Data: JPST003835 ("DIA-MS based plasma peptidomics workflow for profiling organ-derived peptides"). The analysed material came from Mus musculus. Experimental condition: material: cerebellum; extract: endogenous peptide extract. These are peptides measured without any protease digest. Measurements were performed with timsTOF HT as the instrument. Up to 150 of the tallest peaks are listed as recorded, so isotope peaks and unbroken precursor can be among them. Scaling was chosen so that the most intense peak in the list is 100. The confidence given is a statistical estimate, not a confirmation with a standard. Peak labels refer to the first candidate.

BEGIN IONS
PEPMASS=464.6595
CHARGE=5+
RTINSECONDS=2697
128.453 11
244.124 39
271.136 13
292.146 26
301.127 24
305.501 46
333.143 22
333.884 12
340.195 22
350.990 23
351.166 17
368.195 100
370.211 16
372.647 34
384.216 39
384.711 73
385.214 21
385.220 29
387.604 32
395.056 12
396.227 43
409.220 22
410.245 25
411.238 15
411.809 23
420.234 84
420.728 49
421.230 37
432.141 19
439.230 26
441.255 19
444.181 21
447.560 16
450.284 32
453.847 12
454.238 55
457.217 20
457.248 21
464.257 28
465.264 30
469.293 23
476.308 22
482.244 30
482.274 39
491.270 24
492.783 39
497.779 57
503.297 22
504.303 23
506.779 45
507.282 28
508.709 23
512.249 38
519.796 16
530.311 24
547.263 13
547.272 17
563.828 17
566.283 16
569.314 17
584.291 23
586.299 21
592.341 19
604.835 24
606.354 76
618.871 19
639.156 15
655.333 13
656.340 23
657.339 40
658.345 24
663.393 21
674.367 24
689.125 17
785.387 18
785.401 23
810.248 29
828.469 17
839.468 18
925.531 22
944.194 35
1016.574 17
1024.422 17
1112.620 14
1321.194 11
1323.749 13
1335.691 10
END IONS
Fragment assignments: [(368.195, "b4+"), (420.234, "y7++"), (384.711, "y6++"), (497.779, "b10-H2O++"), (506.779, "b10++"), (657.339, "b7+"), (450.284, "int. LAHK"), (507.282, "b10++ isotope"), (439.230, "b5+"), (491.270, "y9++"), (604.835, "y12++"), (658.345, "b7+ isotope"), (584.291, "y4+"), (503.297, "int. FQKV"), (457.248, "b9++"), (385.214, "y6++ isotope"), (785.387, "b8+"), (839.468, "y7+"), (569.314, "y11++"), (351.166, "b4-NH3+"), (566.283, "y4-H2O+"), (411.238, "a5+"), (655.333, "y5+")]
Putative IDs:
#1 PAAQAAFQKVVAGVAAALAHKYH (confidence 98%)
Formula: C107H167N31O27; Calculated monoisotopic mass: 2318.2648 Da; Error: -1.6 ppm; Matched intensity: 32%; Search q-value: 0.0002; Species: Mus musculus; Observed mass: 2318.261 Da; Order taken from the database: P1-Q4, A6-F7, G13-V14, H20-H23